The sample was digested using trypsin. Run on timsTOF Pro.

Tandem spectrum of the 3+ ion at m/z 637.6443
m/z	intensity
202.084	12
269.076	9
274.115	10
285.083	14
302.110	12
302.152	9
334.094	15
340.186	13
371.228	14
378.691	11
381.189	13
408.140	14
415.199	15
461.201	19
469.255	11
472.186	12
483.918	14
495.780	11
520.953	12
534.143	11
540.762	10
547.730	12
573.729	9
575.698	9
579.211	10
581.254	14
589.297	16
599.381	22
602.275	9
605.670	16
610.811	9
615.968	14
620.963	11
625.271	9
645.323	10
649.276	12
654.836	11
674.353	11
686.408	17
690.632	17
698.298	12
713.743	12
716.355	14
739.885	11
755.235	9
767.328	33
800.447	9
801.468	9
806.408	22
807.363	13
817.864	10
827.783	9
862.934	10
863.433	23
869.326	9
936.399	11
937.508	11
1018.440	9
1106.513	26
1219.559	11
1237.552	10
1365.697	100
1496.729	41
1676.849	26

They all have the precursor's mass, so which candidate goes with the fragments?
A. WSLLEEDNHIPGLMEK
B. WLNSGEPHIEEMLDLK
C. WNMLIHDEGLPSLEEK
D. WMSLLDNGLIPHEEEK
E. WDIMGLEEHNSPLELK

E.

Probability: 99%
Identified fragments: 599.381 (y5); 686.408 (y6); 800.447 (y7); 937.508 (y8); 469.255 (y8(2+)); 654.836 (y11(2+)); 1365.697 (y12); 1496.729 (y13); 862.934 (y15(2+)); 302.110 (b2); 415.199 (b3); 716.355 (b6); 371.228 (y3-18); 589.297 (y10-18(2+)); 674.353 (y12-18(2+)); 817.864 (b14-17(2+)); 274.115 (a2); 302.152 (int. IMG); 340.186 (int. PLE)